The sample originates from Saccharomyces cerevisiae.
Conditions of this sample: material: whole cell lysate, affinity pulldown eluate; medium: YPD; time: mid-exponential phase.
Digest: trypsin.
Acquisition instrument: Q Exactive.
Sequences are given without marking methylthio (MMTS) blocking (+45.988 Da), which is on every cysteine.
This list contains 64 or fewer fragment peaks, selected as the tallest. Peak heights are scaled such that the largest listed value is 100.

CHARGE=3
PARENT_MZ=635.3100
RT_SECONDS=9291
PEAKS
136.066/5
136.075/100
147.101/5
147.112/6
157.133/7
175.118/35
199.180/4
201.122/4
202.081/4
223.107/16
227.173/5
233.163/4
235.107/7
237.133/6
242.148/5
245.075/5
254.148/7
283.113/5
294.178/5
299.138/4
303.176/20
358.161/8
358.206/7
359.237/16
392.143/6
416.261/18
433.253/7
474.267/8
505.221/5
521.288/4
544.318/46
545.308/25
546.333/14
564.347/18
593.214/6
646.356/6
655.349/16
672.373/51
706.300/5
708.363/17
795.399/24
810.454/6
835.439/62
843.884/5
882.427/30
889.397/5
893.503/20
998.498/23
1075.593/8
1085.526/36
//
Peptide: NSFDELLSYYQQIQR
Posterior probability: 0.99
Elemental formula: C85H126N22O28
Theoretical neutral mass: 1902.9112 Da
Precursor mass error: -1.6 ppm
Matched intensity: 62%
Bond coverage: 11 of 14
Species: Saccharomyces cerevisiae
Residues whose order the peaks leave open: N1-S2, F3-E5
Ions assigned: 175.118 = y1; 303.176 = y2; 416.261 = y3; 544.318 = y4; 672.373 = y5; 835.439 = y6; 998.498 = y7; 1085.526 = y8; 202.081 = b2; 593.214 = b5; 706.300 = b6; 655.349 = y5-NH3; 889.397 = b8-NH3; 199.180 = int(LL-CO); 201.122 = int(LS); 227.173 = int(LL); 235.107 = int(SF); 242.148 = int(QI); 245.075 = int(DE); 358.161 = int(DEL); 392.143 = int(FDE); 136.075 = imm Y